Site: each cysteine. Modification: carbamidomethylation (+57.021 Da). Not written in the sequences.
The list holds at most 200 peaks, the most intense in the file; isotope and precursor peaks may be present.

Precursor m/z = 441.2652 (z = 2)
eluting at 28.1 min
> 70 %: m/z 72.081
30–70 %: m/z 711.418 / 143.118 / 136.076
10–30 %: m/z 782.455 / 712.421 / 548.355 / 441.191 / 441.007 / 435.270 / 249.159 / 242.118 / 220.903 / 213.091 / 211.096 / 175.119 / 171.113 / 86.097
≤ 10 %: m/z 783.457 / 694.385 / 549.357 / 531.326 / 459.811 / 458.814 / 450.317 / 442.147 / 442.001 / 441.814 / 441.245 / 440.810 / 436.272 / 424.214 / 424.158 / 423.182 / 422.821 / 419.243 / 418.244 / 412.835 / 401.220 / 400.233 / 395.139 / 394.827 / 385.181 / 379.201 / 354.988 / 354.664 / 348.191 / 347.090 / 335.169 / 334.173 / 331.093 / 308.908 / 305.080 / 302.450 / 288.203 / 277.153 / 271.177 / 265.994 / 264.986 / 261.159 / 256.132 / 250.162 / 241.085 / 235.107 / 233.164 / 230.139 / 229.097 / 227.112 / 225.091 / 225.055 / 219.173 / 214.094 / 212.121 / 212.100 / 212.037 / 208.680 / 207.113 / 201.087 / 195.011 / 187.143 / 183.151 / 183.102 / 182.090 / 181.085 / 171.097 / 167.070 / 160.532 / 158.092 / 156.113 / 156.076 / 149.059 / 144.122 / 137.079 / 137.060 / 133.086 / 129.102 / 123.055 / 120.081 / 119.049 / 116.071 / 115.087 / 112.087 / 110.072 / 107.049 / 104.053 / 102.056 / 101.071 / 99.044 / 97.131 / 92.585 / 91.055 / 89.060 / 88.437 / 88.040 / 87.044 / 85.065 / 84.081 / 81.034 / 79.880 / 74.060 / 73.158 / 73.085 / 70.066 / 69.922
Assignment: GLYILFR
Assignment confidence: moderate, 75%
Close rivals: GLYIFLR [very low, 15%]
The order of two neighbouring residues is in doubt.
Annotation (first sequence):
ion	m/z
imm L/I	86.10
imm R-NH3	112.09
imm F	120.08
imm Y	136.08
imm Y 13C	137.08
a2	143.12
a2 13C	144.12
y1-NH3	158.09
b2	171.11
y1	175.12
int. LF-CO	233.16
int. LY-CO	249.16
int. LY-CO 13C	250.16
int. LF	261.16
int. LY	277.15
b3	334.17
y3-NH3	418.24
y3-NH3 13C	419.24
y3	435.27
y3 13C	436.27
y4-NH3	531.33
y4	548.36
y4 13C	549.36
y5-NH3	694.39
y5	711.42
y5 13C	712.42

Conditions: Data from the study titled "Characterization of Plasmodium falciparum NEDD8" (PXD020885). Sampled organism(s): Saccharomyces cerevisiae. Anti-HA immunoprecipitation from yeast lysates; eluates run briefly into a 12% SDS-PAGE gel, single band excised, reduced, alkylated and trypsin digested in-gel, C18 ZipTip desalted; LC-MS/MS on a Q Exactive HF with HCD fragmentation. Digestion: trypsin. Acquired on Q Exactive HF with HCD.